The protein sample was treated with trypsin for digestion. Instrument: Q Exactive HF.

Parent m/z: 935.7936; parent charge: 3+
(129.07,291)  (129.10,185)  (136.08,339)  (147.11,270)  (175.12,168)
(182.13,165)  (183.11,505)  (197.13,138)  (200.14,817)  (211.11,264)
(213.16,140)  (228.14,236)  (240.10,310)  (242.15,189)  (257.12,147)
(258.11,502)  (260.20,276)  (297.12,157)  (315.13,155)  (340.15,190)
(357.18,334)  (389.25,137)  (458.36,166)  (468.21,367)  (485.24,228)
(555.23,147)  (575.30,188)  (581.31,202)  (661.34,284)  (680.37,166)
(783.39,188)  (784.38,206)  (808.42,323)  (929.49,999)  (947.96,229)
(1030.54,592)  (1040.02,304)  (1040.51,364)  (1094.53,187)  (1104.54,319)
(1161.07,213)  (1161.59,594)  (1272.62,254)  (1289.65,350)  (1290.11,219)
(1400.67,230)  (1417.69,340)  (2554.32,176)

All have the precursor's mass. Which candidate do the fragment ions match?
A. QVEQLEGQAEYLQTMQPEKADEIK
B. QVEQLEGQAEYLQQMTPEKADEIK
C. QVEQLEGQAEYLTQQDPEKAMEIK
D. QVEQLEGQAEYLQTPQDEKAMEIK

Choose B, QVEQLEGQAEYLQQMTPEKADEIK.

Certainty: 0.99
Annotation: y1-18 = 129.10; imm. Y = 136.08; y1 = 147.11; a2 = 200.14; b2-17 = 211.11; b2 = 228.14; int(EQ-18) = 240.10; int(QL) = 242.15; int(QQ) = 257.12; int(EQ) = 258.11; y2 = 260.20; int(EGQ-18) = 297.12; int(EGQ) = 315.13; b3-17 = 340.15; b3 = 357.18; b4-17 = 468.21; b4 = 485.24; y5 = 575.30; y10^2+ = 581.31; b7 = 784.38; y8 = 929.49; y9 = 1030.54; y18^2+ = 1040.02; y19^2+ = 1104.54; y20^2+ = 1161.07; y10 = 1161.59; y11-17 = 1272.62; y11 = 1289.65; y12-17 = 1400.67; y12 = 1417.69